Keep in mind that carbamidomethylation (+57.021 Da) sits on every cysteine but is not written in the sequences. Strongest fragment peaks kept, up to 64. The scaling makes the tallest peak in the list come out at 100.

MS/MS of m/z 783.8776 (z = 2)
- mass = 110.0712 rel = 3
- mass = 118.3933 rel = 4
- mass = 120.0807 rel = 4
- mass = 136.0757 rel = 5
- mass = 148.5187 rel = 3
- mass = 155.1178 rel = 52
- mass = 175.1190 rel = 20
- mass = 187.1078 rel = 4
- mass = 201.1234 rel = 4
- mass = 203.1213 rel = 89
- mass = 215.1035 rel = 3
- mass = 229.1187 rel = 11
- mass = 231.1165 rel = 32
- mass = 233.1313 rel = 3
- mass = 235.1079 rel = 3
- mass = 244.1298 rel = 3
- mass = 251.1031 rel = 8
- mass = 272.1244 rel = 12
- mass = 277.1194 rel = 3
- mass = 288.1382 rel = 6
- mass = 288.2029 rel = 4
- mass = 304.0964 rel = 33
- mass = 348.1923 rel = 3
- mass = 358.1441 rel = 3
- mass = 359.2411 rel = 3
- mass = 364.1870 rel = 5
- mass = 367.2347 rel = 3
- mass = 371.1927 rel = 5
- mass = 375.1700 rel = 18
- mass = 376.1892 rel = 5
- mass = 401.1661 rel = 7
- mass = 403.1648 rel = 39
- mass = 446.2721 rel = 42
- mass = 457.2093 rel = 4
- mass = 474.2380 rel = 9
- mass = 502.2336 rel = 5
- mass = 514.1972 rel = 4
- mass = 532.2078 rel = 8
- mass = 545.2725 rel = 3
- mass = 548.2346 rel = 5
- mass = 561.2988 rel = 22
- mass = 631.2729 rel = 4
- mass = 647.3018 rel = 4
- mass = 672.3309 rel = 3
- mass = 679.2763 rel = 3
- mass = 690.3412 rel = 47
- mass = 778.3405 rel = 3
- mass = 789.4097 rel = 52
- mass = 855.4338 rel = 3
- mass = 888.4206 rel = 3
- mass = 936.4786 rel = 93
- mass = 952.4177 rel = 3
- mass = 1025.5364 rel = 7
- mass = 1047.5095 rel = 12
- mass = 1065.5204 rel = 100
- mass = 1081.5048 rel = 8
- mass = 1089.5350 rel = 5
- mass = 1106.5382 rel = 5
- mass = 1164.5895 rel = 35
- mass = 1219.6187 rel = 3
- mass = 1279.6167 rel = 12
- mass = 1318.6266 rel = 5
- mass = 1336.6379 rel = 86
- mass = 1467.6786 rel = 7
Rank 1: VMGDVEFVEDSALR
Posterior probability: 0.99
Modifications: none | Elemental formula: C67H107N17O24S | Calculated monoisotopic mass: 1565.7396 Da | Precursor error: +0.7 ppm | Cleavages seen: 13 of 13 | From protein: Pyridoxamine 5'-phosphate oxidase N-terminal domain-containing protein (GQ588_03615, A0A857DH02) | Location: 77-90 | Species: Dehalobacter restrictus | Observed mass: 1565.741 Da | Residues the ladder does not order: none
Assignments: 175.12 (y1 +R); 288.20 (y2 +L); 359.24 (y3 +A); 446.27 (y4 +S); 561.30 (y5 +D); 690.34 (y6 +E); 789.41 (y7 +V); 936.48 (y8 +F); 1065.52 (y9 +E); 1164.59 (y10 +V); 1279.62 (y11 +D); 1336.64 (y12 +G); 1467.68 (y13 +M); 231.12 (b2 +VM); 288.14 (b3 +G); 403.16 (b4 +D); 502.23 (b5 +V); 631.27 (b6 +E); 778.34 (b7 +F); 672.33 (y6-H2O); 1047.51 (y9-H2O); 1318.63 (y12-H2O); 203.12 (a2); 375.17 (a4); 474.24 (a5); 187.11 (int. DV-CO); 201.12 (int. VE-CO); 215.10 (int. DV); 229.12 (int. VE); 272.12 (int. GDV); 277.12 (int. EF); 304.10 (int. MGD); 376.19 (int. VEF); 401.17 (int. GDVE); 120.08 (Imm-F)

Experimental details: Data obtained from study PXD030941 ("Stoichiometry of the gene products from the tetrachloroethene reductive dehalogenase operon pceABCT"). Origin (species): Dehalobacter restrictus. Proteins were subjected to digestion with trypsin. Mass spectrometer: Orbitrap Exploris 480. Fragmentation method: HCD.